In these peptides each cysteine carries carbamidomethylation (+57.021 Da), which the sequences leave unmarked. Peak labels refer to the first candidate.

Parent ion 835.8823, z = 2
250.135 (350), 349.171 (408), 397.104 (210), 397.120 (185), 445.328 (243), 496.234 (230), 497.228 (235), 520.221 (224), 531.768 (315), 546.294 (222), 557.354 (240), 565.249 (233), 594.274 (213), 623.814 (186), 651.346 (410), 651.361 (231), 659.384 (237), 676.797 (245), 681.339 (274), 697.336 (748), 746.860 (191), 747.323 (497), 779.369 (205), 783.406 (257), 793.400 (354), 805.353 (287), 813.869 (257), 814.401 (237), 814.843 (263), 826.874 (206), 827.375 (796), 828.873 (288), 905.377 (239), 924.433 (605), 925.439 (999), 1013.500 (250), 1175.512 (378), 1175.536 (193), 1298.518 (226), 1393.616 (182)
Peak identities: nothing assigned
Possible sequences: no peptide assigned

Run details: The specimen is from Mus musculus. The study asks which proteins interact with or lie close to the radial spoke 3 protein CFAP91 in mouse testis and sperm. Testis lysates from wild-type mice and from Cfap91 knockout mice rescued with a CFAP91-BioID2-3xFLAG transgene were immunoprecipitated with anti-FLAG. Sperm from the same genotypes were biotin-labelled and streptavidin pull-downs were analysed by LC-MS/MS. Sample conditions: method: nanoLC-MS/MS, timsTOF Pro. Protein digestion was performed with trypsin.